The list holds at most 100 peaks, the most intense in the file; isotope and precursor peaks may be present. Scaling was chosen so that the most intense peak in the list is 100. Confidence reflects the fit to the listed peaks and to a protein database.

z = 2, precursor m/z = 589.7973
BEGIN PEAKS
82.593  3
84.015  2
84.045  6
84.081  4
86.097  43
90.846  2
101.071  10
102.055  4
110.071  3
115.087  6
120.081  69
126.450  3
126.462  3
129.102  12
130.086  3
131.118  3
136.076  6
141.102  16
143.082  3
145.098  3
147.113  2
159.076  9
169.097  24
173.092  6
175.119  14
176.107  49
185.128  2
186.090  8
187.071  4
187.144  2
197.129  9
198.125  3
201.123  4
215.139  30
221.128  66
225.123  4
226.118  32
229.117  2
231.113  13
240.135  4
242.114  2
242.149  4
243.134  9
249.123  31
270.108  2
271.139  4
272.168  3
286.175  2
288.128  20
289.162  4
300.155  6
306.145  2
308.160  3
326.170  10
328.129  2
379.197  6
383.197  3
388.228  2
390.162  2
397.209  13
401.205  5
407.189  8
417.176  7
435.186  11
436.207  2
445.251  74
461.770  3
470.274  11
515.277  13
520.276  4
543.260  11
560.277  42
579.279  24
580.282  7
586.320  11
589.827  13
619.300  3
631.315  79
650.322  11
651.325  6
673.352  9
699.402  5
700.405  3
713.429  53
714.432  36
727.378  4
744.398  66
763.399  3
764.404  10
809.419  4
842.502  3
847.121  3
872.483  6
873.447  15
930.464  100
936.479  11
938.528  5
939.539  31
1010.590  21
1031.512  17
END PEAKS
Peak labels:
- y9+, 930.464
- y6+, 631.315
- y4+, 445.251
- imm(F), 120.081
- a2+, 221.128
- y7+, 744.398
- imm(L/I), 86.097
- y5+, 560.277
- b2+, 249.123
- internal EL-CO, 215.139
- y10+, 1031.512
- y8+, 873.447
- y1+, 175.119
- b2-H2O+, 231.113
- b4+, 435.186
- internal TG, 159.076
- internal EL, 243.134
- a4+, 407.189
- b4-H2O+, 417.176
- internal GEL, 300.155
- imm(E-H2O), 84.045
- internal TGEL, 401.205
- y2+, 289.162
- internal GE, 187.071
- y7-NH3+, 727.378
- internal EL-H2O, 225.123
- internal GVN, 271.139
- imm(E), 102.055
- b6+, 619.300
- b3+, 306.145
- internal LA, 185.128
- y3+, 388.228
Call: FTGELADGVNR - 90%
Formula: C50H79N15O18; Calculated monoisotopic mass: 1177.5728 Da; Bonds covered: 10 of 10; Protein's organism: Sordaria macrospora; Order not fixed by the main ion series: none

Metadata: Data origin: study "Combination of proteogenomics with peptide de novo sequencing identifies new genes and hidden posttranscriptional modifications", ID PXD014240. The sample is from Sordaria macrospora. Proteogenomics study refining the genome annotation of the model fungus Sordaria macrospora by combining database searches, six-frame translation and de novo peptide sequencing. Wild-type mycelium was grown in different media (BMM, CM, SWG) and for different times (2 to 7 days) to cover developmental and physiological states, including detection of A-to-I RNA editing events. Proteolysis: trypsin.